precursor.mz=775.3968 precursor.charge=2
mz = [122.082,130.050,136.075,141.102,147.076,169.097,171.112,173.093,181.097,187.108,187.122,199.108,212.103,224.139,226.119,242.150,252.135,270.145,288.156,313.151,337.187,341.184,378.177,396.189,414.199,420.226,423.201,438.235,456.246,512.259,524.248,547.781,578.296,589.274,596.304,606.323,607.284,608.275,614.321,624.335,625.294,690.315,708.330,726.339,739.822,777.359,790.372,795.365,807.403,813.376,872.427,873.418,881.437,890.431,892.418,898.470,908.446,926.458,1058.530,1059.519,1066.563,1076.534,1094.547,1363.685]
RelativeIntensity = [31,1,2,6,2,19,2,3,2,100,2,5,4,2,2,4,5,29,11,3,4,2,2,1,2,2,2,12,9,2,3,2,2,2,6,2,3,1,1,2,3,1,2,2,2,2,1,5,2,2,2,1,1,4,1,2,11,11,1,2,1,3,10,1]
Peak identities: 187.108 = y2; 288.156 = y3; 456.246 = y5; 624.335 = y7; 199.108 = b2; 313.151 = b3; 524.248 = b5; 625.294 = b6; 726.339 = b7; 813.376 = b8; 926.458 = b9; 1094.547 = b11; 1363.685 = b14; 169.097 = y2-H2O; 270.145 = y3-H2O; 341.184 = y4-H2O; 438.235 = y5-H2O; 606.323 = y7-H2O; 181.097 = b2-H2O; 607.284 = b6-H2O; 708.330 = b7-H2O; 795.365 = b8-H2O; 908.446 = b9-H2O; 1076.534 = b11-H2O; 171.112 = a2; 898.470 = a9; 173.093 = internal AT; 212.103 = internal PN; 337.187 = internal PAPA; 414.199 = internal PNTT; 423.201 = internal PNPN
Suggested sequence: TPNPNTTSLPAPATPA, probability 0.99
Molecular formula: C67H108N18O24 | Calculated monoisotopic mass: 1548.7784 Da | Mass error: +0.4 ppm | Matched intensity: 73% | Cleavages seen: 10 of 15 | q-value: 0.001 | From protein: NEDD4-like E3 ubiquitin-protein ligase WWP2 (WWP2, O00308) | Position in protein: 264-279 | Order taken from the database: T1-P2, P4-N5, P10-A11, P12-A13, P15-A16

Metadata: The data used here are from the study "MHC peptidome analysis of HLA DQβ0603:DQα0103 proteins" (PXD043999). Biological source: Homo sapiens. HLA-DQ peptides eluted from purified protein, C18 cartridge cleanup (0.1% TFA wash, 50% acetonitrile elution), nanoLC C18 60 min gradient, Q Exactive data-dependent CID MS/MS, label free. Sample details: material: EBV-transformed B cell line, HLA-DQ peptidome. Enzyme field: none; sample not digested. Acquisition: HCD on Q Exactive.